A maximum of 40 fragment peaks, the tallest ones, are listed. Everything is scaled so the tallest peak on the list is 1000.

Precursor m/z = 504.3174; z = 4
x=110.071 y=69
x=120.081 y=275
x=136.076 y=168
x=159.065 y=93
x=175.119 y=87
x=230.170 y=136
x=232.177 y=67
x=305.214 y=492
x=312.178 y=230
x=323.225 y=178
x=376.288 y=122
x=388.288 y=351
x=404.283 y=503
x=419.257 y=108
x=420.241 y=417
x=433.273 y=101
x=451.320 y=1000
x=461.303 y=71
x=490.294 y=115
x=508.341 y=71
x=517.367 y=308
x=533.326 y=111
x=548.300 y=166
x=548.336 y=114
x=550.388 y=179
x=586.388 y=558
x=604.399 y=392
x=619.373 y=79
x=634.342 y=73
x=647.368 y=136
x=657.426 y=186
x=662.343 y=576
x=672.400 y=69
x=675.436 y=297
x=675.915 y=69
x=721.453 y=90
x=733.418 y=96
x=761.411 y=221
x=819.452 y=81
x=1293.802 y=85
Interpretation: (tmtpro)-VLSAADK(tmtpro)GNVK(tmtpro)
Estimated probability: 99%
Lower-ranked matches: none found
Formula: C71[13C]21H159N17[15N]6O25 | Precursor error: +0.0 ppm | Bonds covered: 8 of 10 | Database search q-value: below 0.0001 | Stretches of unproven order: A5-K7
Marked peaks: 305.21 [tag ion], 376.29 [a1], 404.28 [b1], 451.32 [y1], 517.37 [b2], 548.34 [internal-DK(tmtpro)], 550.39 [y2], 586.39 [b3-H2O], 604.40 [b3], 619.37 [internal-ADK(tmtpro)], 657.43 [b4-H2O], 675.44 [b4], 675.92 [b8++], 721.45 [y4], 1293.80 [b7]

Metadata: The sample was prepared from Mus musculus. Sample conditions: material: chondrocytes; extract: total protein (unenriched); fraction: 06. Proteolytic enzyme: trypsin. MS/MS acquired on Orbitrap Fusion Lumos.